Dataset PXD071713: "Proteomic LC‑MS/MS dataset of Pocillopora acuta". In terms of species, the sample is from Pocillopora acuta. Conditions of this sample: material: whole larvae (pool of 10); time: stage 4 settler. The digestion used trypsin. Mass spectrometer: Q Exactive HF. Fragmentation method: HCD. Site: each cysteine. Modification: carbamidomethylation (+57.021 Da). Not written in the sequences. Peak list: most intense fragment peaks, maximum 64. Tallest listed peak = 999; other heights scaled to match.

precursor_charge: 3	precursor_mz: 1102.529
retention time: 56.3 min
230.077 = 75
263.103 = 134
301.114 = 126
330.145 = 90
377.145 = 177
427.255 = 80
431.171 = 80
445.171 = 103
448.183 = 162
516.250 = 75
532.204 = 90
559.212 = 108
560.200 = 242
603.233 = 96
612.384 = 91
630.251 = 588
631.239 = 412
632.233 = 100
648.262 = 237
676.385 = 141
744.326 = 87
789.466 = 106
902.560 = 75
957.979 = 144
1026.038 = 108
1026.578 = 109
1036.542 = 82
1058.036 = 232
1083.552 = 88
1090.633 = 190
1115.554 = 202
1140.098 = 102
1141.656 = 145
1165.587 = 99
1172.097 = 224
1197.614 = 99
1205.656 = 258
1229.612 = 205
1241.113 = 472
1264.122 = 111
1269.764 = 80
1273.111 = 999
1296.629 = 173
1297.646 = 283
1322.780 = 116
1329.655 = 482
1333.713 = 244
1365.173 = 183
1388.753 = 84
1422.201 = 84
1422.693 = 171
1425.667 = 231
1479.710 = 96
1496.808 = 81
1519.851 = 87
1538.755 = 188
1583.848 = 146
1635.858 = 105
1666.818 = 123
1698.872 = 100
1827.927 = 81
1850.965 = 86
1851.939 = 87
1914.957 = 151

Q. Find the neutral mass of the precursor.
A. 3304.565 Da = 3 × (m/z − 1.00728).

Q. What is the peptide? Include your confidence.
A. {"EAFDNAISDLDSLSEDSYKDSTLIM(ox)QLLR": "99%"}

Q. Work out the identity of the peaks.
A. 676.385 y5 | 789.466 y6 | 902.560 y7 | 1090.633 y9 | 1205.656 y10 | 1496.808 y12 | 1583.848 y13 | 1698.872 y14 | 1827.927 y15 | 1914.957 y16 | 957.979 y16++ | 1058.036 y18++ | 1115.554 y19++ | 1172.097 y20++ | 1229.612 y21++ | 1273.111 y22++ | 1329.655 y23++ | 1365.173 y24++ | 1422.201 y25++ | 1479.710 y26++ | 648.262 b6 | 612.384 y5-CH4SO | 1141.656 y10-CH4SO | 1519.851 y13-CH4SO | 1026.038 y18-CH4SO++ | 1083.552 y19-CH4SO++ | 1140.098 y20-CH4SO++ | 1197.614 y21-CH4SO++ | 1264.122 y22-H2O++ | 330.145 b3-H2O | 445.171 b4-H2O | 559.212 b5-H2O | 560.200 b5-NH3 | 630.251 b6-H2O | 631.239 b6-NH3 | 744.326 b7-NH3 | 230.077 internal-DN | 263.103 internal-FD | 301.114 internal-DNA | 377.145 internal-FDN | 448.183 internal-AFDN | 1422.693 y25++ isotope

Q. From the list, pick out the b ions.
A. b6.

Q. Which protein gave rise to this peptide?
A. 14-3-3 domain-containing protein (pdam_00013984, A0A3M6TIB6, Pocillopora damicornis), residues 204 to 232 (other genes whose proteins hold it: 1).